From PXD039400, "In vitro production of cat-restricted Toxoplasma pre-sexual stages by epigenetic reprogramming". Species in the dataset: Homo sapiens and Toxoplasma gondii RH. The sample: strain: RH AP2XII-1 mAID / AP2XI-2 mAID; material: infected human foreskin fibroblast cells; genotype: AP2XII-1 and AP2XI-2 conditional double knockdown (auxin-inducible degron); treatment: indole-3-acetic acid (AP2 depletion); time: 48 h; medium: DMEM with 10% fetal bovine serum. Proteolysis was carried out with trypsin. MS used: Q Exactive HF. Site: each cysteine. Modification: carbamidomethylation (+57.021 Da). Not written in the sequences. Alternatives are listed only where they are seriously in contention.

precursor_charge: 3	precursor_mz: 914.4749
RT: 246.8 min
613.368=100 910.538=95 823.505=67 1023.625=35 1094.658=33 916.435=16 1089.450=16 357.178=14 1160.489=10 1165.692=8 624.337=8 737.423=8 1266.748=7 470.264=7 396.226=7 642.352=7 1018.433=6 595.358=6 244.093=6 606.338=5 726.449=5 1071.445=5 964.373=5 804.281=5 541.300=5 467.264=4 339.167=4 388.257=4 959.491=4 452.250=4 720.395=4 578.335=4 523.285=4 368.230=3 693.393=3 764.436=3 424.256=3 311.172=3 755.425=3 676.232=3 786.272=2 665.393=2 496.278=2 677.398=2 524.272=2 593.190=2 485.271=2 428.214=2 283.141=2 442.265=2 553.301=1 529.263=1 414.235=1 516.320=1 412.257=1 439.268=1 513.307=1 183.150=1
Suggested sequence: ENLIATLQCSSEETAAISPIPQGLAK
Reliability: very high
Chemical formula: C117H197N31O42S
Calculated monoisotopic mass: 2740.3953 Da
Share of listed intensity explained: 78%
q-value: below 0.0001
Protein: SAG-related sequence SRS15C (TGRH88_006880, A0A7J6KD60)
Ions assigned:
m/z 388.257: y4
m/z 516.320: y5
m/z 613.368: y6
m/z 726.449: y7
m/z 823.505: y8
m/z 412.257: y8(2+)
m/z 910.538: y9
m/z 1023.625: y10
m/z 1094.658: y11
m/z 1165.692: y12
m/z 1266.748: y13
m/z 244.093: b2
m/z 357.178: b3
m/z 470.264: b4
m/z 541.300: b5
m/z 642.352: b6
m/z 755.425: b7
m/z 339.167: b3-18
m/z 452.250: b4-18
m/z 523.285: b5-18
m/z 524.272: b5-17
m/z 624.337: b6-18
m/z 737.423: b7-18
m/z 442.265: a4
m/z 513.307: a5
m/z 283.141: int(PQG)
m/z 396.226: int(IPQG)
m/z 414.235: int(ATLQ)
m/z 467.264: int(PQGLA)